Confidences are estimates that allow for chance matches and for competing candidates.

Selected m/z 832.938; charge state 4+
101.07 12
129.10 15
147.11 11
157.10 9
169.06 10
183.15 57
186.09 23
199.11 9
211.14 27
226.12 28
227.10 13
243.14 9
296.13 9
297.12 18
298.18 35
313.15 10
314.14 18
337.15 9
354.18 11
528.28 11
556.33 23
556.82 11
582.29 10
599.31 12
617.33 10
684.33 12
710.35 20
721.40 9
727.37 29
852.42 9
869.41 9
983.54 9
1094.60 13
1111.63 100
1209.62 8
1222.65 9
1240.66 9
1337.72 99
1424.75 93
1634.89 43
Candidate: NKENLQPQSSGVQGQVPISPEPLQRPEMLK 0.90
Formula: C143H238N42O47S | Matched intensity: 83% | Bonds covered: 10 of 29
Fragment ions: y9 1111.63, y11 1337.72, y12 1424.75, internal PI-CO 183.15, y14 1634.89, internal PIS 298.18, b6 727.37, b2-NH3 226.12, internal PI 211.14, internal QG 186.09, b6-NH3 710.35, y1-H2O 129.10, internal PE 227.10, y9-NH3 1094.60, imm Q 101.07, b5 599.31, y1 147.11, b3-H2O 354.18, internal PQS 313.15, y5 617.33, b5-NH3 582.29, b2 243.14, y10 1240.66, internal PEPLQR 721.40, internal PE-CO 199.11, internal GV 157.10, y10-H2O 1222.65

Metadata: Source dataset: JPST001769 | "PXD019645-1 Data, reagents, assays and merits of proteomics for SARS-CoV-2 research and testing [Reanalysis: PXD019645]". The peptides come from proteins digested with trypsin. For these measurements the instrument was Orbitrap Fusion Lumos.